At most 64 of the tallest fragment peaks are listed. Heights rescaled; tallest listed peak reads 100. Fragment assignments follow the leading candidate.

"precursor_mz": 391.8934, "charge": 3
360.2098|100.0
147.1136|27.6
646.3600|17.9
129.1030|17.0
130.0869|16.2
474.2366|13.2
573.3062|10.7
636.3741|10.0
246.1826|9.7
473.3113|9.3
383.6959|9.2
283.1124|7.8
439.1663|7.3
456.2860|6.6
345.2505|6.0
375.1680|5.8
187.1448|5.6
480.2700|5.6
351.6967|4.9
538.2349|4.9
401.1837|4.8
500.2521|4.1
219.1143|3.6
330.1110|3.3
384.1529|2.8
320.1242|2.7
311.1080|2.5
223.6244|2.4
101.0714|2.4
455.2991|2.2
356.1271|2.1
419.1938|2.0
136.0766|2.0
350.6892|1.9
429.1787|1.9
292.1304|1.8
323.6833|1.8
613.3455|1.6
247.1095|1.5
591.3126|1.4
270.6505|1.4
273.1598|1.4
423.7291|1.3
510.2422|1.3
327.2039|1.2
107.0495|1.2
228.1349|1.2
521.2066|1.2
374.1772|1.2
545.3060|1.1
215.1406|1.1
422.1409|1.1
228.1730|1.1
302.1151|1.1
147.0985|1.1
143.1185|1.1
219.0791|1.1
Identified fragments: y1 at 147.1136 | y8^2+ at 423.7291 | y9^2+ at 480.2700 | b2 at 215.1406 | y1-H2O at 129.1030 | y1-NH3 at 130.0869 | y3-H2O at 273.1598 | a2 at 187.1448
Best candidate: TLLSRPNTGSK (prob. 90%)
Mods: none | Chemical formula: C49H88N16O17 | Calculated monoisotopic mass: 1172.6513 Da | Intensity explained: 21% | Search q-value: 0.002 | Source protein: Adenosylcobinamide kinase (DEACI_2454, A0A8S0Y384) | Position in protein: 196-206 | Protein's organism: Acididesulfobacillus acetoxydans | Order taken from the database: T1-L2, S4-S10

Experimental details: Sample organism: Acididesulfobacillus acetoxydans. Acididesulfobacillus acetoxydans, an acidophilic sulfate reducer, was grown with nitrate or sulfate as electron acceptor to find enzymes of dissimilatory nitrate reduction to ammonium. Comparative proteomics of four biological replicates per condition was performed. The digestion used trypsin. How were the spectra acquired? On Orbitrap Exploris 480, using HCD.